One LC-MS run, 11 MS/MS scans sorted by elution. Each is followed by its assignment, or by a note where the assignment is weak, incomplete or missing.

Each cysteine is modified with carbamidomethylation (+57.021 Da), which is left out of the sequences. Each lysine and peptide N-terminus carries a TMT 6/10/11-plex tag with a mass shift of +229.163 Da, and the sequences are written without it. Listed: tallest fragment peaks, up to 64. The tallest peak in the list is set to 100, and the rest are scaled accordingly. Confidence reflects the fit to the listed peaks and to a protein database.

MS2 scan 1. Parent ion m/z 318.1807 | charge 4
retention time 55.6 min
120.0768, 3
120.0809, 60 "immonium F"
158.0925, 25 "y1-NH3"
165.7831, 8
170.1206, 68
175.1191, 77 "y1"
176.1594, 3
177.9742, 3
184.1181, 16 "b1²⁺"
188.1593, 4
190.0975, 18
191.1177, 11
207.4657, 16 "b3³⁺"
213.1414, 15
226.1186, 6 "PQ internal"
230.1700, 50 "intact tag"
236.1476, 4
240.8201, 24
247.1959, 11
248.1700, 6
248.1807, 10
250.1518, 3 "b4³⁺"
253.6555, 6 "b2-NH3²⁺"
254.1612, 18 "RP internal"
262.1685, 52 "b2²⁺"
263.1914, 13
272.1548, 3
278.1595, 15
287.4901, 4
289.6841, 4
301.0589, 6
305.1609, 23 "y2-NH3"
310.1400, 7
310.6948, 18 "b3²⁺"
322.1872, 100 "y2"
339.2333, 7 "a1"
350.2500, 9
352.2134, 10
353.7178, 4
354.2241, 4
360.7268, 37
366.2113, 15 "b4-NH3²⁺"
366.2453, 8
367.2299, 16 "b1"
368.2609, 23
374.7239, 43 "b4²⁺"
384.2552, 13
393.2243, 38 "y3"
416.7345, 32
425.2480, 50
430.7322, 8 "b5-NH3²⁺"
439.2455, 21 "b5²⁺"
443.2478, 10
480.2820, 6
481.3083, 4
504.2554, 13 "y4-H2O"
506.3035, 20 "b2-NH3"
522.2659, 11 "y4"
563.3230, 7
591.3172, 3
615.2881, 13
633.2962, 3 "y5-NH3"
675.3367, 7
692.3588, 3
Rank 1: HRPQEAFR - 99%
PTMs: only the fixed ones
Elemental formula: C53[13C]4H89N18[15N]O14
Calculated mass: 1268.6941 Da
Error: -0.3 ppm
Explained intensity: 58%
Source protein: Alpha-N-acetylgalactosaminide alpha-2,6-sialyltransferase 1 (ST6GALNAC1, Q9NSC7)
Order not shown by the fragments: none

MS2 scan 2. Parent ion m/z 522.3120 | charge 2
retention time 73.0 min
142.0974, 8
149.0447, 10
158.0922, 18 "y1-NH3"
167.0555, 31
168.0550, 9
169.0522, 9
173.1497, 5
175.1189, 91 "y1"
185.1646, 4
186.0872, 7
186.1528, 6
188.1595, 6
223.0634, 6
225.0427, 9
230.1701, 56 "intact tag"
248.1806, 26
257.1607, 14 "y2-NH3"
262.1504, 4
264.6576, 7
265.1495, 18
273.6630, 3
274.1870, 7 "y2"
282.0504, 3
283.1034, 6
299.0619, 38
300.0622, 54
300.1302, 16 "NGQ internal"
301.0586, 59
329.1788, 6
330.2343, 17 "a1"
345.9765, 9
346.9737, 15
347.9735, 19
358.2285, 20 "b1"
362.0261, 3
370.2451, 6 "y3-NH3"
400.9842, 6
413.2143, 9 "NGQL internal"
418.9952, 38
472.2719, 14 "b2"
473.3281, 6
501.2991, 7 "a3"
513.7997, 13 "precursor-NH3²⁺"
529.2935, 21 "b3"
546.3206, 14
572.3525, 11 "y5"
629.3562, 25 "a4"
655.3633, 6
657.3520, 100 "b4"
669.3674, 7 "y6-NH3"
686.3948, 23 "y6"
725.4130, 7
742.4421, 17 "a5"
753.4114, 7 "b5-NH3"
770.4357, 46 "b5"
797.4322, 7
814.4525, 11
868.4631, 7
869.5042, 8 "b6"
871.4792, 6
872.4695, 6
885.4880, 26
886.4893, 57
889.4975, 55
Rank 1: QNGQLVR - 99%
PTMs: only the fixed ones
Elemental formula: C41[13C]4H79N14[15N]O13
Calculated mass: 1042.6086 Da
Error: +0.8 ppm
Explained intensity: 47%
Source protein: Mitochondrial fission factor (MFF, Q9GZY8)
Order not shown by the fragments: none

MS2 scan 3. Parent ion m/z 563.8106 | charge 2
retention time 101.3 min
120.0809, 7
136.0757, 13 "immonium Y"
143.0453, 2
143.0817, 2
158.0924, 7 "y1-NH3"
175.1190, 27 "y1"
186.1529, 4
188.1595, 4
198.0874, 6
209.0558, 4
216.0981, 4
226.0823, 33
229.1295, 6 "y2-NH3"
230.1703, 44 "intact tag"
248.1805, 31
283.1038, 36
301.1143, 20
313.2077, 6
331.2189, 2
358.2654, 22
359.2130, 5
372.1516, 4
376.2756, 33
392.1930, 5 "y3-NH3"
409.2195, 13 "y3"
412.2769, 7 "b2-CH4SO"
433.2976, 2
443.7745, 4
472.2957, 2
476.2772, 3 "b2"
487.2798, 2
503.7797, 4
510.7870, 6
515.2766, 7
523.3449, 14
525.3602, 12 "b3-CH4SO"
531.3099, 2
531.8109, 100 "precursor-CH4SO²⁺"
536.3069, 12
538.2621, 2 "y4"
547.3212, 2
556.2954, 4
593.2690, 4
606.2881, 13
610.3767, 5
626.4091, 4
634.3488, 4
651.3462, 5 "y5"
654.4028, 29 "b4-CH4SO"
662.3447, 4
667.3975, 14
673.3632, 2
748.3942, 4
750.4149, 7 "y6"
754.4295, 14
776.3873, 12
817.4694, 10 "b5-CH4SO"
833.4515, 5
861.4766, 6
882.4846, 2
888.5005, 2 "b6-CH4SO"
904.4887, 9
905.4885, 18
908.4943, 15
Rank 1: M[Oxidation]VIEYAR - 90%
PTMs: oxidation on M1
Elemental formula: C47[13C]4H84N11[15N]O14S
Calculated mass: 1125.6055 Da
Error: +1.0 ppm
Explained intensity: 41%
Source protein: Beta-hexosaminidase subunit beta (HEXB, P07686)
Order not shown by the fragments: Y5-A6

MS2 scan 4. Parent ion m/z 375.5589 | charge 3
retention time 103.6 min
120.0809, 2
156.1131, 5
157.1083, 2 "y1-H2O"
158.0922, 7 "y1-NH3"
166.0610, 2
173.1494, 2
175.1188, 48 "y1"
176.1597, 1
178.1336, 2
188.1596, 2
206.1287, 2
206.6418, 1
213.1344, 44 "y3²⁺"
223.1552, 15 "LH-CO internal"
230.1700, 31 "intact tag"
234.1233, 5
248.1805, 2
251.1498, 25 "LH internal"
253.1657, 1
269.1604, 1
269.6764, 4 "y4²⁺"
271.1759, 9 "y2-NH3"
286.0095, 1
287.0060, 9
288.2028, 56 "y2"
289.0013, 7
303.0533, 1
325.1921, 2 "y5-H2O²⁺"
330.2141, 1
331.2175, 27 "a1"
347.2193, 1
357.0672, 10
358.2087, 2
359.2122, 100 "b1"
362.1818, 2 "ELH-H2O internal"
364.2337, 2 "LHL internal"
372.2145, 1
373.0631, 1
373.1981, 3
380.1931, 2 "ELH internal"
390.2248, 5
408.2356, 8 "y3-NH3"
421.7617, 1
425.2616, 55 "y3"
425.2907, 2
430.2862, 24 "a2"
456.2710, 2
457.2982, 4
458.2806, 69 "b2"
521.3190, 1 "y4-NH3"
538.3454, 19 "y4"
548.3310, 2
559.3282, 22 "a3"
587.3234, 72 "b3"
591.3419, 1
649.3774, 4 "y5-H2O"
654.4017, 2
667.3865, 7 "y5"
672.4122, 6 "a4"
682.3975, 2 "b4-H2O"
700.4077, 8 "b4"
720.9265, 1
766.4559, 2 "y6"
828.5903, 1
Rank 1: EVELHLR - 99%
PTMs: only the fixed ones
Elemental formula: C47[13C]4H86N13[15N]O14
Calculated mass: 1123.6552 Da
Error: -0.3 ppm
Explained intensity: 88%
Source protein: Laminin subunit alpha-3 (LAMA3, Q16787)
Order not shown by the fragments: none

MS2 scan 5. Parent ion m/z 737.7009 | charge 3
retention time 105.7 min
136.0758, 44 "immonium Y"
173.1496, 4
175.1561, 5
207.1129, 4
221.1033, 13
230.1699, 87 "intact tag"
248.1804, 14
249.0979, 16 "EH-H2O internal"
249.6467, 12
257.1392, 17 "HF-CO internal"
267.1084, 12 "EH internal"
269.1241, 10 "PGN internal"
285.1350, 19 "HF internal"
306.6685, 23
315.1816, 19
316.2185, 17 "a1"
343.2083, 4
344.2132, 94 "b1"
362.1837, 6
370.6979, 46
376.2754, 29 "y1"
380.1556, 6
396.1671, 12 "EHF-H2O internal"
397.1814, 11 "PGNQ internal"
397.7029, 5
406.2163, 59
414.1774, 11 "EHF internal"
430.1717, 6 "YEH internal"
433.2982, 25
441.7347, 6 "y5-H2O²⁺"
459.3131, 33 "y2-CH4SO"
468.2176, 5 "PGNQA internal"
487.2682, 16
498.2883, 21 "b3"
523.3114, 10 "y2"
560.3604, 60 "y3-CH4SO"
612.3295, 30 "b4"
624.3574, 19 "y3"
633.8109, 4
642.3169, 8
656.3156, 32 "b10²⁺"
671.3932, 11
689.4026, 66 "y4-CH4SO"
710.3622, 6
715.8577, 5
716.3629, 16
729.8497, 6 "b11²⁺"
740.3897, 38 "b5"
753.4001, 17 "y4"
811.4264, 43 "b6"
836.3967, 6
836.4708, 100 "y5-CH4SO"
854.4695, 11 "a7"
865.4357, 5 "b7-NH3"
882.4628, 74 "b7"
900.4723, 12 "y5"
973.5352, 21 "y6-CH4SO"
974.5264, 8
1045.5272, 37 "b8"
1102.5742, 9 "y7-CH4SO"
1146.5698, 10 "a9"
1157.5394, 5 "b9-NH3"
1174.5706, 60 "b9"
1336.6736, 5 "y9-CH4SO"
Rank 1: NPGNQAAYEHFETM[Oxidation]K - 99%
PTMs: oxidation on M14
Elemental formula: C91[13C]8H149N23[15N]2O30S
Calculated mass: 2210.0832 Da
Error: -1.1 ppm
Explained intensity: 77%
Source protein: Vinculin (VCL, P18206)
Order not shown by the fragments: P2-G3

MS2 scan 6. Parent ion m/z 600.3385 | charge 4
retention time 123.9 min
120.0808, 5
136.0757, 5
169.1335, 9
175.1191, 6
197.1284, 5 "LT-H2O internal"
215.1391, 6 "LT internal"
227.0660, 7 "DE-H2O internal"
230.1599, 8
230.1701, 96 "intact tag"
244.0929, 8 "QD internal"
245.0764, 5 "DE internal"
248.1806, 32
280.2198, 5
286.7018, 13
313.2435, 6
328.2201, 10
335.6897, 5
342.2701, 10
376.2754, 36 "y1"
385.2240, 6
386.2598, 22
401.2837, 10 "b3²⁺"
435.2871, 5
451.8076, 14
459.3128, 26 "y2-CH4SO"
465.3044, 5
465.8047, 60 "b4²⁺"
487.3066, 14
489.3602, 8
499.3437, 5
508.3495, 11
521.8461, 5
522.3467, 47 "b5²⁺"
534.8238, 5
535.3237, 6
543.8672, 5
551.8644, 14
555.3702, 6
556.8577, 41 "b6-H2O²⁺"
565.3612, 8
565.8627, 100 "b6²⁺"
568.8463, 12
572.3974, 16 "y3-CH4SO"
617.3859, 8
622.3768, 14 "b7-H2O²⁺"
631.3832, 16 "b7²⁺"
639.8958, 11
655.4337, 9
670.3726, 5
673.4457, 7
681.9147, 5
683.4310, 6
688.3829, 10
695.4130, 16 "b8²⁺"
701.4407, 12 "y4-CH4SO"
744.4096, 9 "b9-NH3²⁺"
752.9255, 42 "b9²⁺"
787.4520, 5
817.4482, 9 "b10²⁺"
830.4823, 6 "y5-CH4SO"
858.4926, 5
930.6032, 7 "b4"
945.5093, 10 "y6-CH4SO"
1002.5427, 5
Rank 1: KLTELSMQDEELM[Oxidation]K - 90%
PTMs: oxidation on M13
Elemental formula: C95[13C]12H183N20[15N]3O33S2
Calculated mass: 2397.3104 Da
Error: +6.0 ppm
Explained intensity: 64%
Source protein: Mitochondrial import inner membrane translocase subunit Tim10 (TIMM10, P62072)
Order not shown by the fragments: K1-T3, E11-M13

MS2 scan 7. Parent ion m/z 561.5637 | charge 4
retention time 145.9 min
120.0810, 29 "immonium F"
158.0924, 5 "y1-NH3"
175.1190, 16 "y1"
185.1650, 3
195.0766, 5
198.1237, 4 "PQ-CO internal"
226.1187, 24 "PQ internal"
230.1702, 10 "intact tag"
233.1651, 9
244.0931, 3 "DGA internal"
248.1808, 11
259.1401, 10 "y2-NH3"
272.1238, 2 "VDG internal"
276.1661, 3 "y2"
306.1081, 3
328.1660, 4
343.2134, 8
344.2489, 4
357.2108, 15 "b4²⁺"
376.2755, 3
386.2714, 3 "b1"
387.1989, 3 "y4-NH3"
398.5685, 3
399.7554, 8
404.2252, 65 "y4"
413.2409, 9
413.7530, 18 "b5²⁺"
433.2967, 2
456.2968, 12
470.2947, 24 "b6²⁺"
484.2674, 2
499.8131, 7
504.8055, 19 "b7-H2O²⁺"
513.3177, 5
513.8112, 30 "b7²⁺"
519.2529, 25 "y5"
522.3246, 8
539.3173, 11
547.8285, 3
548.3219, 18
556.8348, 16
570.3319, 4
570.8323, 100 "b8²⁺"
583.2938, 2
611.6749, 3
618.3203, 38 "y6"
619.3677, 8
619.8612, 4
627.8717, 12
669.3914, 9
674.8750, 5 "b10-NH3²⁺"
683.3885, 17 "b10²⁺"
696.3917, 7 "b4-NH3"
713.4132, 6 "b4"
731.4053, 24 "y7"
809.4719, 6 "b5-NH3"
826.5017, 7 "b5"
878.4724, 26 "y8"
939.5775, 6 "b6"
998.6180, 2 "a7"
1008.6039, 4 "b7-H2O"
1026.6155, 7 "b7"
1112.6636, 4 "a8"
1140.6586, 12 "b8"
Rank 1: RPTELLSNPQFIVDGATR - 99%
PTMs: only the fixed ones
Elemental formula: C96[13C]4H164N27[15N]O30
Calculated mass: 2242.2273 Da
Error: -0.7 ppm
Explained intensity: 75%
Source protein: Calpain-1 catalytic subunit (CAPN1, P07384)
Order not shown by the fragments: P2-E4, P9-Q10, G15-A16

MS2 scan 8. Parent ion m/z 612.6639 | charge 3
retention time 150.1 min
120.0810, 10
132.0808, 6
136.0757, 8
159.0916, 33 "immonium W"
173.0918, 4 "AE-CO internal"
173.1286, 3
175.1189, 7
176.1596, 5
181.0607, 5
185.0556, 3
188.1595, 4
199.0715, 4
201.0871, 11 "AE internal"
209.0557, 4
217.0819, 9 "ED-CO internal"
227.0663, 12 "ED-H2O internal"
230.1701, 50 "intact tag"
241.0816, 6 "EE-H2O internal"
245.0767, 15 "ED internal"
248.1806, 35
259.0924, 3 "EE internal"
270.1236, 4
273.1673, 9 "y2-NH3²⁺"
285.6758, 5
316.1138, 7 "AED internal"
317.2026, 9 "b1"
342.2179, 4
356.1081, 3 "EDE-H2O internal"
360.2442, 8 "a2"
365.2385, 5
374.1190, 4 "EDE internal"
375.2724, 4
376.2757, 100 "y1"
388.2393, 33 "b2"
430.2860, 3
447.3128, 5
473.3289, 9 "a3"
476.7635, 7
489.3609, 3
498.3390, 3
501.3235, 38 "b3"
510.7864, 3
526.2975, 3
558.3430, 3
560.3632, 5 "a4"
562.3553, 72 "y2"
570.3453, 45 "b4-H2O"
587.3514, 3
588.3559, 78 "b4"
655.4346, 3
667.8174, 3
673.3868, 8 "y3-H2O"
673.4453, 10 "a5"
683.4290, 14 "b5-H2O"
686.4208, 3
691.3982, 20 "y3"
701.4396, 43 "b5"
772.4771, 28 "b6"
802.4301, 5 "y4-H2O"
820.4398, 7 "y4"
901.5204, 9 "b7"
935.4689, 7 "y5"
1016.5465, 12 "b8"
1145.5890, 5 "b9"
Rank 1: SAISIAEDEEWK - 50% / SAISLAEDEEWK - 50%
Leucine and isoleucine cannot be told apart here.

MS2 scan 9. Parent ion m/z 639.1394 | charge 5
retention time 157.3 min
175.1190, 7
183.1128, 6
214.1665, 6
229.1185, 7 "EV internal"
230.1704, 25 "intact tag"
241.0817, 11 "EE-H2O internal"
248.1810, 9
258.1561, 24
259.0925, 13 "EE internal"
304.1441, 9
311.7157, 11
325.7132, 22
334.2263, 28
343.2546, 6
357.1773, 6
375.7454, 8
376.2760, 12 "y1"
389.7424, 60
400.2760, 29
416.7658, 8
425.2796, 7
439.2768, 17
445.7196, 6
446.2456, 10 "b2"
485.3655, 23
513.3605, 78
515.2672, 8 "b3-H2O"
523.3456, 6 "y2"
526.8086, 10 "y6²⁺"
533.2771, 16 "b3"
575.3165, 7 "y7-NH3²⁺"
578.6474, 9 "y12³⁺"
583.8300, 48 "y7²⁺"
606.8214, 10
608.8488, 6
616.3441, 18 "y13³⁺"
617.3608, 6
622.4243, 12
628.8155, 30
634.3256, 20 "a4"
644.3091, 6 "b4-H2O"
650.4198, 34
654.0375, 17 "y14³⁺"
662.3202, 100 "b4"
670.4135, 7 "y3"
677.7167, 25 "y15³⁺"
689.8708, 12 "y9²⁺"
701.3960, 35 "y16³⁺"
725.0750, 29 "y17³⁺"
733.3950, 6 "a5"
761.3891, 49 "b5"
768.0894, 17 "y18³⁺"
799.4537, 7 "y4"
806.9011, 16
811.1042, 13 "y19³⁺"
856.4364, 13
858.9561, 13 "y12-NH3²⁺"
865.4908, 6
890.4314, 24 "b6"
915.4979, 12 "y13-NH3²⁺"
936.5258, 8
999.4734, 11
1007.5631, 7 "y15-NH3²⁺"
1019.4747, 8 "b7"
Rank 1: SESEVEEAAAIIAQRPDNPREFFK - 99%
PTMs: only the fixed ones
Elemental formula: C135[13C]8H225N35[15N]2O45
Calculated mass: 3190.6664 Da
Error: -1.8 ppm
Explained intensity: 54%
Source protein: Drebrin (DBN1, Q16643)
Order not shown by the fragments: S1-E2, A13-R15, P16-D17, P19-R20

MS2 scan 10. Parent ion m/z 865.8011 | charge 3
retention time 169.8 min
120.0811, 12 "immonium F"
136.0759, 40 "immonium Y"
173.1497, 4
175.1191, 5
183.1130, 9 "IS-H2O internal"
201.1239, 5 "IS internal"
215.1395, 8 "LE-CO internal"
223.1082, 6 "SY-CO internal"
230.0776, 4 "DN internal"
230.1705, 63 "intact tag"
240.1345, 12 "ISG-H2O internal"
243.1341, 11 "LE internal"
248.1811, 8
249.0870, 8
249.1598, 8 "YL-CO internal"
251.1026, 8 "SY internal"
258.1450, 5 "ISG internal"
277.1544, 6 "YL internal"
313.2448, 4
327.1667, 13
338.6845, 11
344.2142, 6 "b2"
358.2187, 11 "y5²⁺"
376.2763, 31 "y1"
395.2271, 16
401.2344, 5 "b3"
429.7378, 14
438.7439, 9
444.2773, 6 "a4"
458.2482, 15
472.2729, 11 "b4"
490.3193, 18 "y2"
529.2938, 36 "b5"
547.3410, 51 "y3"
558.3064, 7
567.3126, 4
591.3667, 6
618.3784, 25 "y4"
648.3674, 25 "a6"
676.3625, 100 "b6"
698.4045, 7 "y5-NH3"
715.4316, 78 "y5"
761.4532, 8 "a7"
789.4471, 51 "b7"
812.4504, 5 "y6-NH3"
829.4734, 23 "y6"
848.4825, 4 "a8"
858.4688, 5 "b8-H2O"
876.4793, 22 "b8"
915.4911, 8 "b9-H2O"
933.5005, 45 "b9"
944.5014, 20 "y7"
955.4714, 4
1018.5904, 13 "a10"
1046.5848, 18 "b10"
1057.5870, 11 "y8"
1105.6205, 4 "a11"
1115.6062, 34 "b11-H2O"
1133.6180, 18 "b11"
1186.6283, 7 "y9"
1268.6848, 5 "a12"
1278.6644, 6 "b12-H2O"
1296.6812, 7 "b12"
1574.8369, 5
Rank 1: GGGAGFISGLSYLELDNPAGNK - 99%
PTMs: only the fixed ones
Elemental formula: C110[13C]8H185N27[15N]2O36
Calculated mass: 2594.3746 Da
Error: +2.6 ppm
Explained intensity: 87%
Source protein: Complement component C7 (C7, P10643)
Order not shown by the fragments: G1-G2

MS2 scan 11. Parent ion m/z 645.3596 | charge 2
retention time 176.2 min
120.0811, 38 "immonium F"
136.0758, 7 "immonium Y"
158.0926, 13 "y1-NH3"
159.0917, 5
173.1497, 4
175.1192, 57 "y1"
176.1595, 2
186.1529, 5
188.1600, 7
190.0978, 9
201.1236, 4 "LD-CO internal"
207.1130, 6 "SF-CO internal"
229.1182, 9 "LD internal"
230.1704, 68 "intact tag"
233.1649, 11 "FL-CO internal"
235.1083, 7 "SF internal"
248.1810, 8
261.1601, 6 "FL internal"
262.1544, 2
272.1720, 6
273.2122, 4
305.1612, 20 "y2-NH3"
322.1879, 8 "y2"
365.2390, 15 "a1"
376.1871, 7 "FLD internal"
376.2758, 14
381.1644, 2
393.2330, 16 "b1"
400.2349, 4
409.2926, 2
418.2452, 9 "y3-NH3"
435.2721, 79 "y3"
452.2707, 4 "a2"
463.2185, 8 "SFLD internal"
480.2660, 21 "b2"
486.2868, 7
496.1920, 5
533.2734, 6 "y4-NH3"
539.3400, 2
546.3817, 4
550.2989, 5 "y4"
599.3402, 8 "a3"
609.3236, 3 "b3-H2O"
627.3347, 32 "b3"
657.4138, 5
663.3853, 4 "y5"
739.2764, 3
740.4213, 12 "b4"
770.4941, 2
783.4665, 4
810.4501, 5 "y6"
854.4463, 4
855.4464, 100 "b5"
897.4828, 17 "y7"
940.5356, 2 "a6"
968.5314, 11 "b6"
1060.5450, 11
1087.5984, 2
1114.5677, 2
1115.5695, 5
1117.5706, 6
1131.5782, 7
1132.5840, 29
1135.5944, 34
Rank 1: YSFLDLFR - 99%
PTMs: only the fixed ones
Elemental formula: C60[13C]4H93N12[15N]O15
Calculated mass: 1288.7019 Da
Error: +2.2 ppm
Explained intensity: 75%
Source protein: Solute carrier family 2, facilitated glucose transporter member 10 (SLC2A10, O95528)
Order not shown by the fragments: none

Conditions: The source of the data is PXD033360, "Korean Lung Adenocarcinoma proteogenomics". The sample comes from Homo sapiens. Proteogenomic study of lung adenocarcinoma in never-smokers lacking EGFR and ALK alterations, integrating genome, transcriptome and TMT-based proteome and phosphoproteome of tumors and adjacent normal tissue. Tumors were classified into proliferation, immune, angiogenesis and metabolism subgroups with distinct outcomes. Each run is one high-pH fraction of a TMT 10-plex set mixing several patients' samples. Proteins were proteolysed with trypsin. Acquisition details: instrument Q Exactive, fragmentation HCD.